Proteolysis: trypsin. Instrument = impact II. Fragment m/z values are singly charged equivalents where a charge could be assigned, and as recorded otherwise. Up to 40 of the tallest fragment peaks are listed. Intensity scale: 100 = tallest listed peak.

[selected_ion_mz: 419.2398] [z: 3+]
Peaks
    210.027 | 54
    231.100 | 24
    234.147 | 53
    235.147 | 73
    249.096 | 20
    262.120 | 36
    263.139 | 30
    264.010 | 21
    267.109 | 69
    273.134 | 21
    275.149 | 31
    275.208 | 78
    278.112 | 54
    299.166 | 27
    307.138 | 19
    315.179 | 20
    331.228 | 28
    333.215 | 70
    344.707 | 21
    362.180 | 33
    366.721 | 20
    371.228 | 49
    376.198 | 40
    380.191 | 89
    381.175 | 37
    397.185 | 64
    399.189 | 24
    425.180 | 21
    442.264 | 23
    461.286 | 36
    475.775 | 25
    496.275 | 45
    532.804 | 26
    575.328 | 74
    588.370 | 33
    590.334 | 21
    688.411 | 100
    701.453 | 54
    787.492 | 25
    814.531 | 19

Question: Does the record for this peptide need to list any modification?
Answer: No, nothing to report.

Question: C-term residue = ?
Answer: Lysine, i.e. K.

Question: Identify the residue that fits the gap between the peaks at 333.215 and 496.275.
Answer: The spacing comes out at 163.060. That corresponds to tyrosine (Y), residue mass 163.063.

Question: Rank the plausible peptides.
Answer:
1. EHLPLAVYVSK: very high

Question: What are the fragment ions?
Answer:
mz,ion
234.15,y2
249.10,b2-H2O
267.11,b2
333.22,y3
362.18,b3-H2O
380.19,b3
461.29,int HLPL
496.28,y4
590.33,b5

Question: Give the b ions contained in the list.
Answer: b2, b3 and b5.

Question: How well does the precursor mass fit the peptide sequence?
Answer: +0.3 ppm, based on a calculated m/z of 419.2397.

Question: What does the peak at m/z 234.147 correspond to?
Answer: At m/z 234.147 the ion is y2, which denotes the last 2 residues (SK), charge 1+.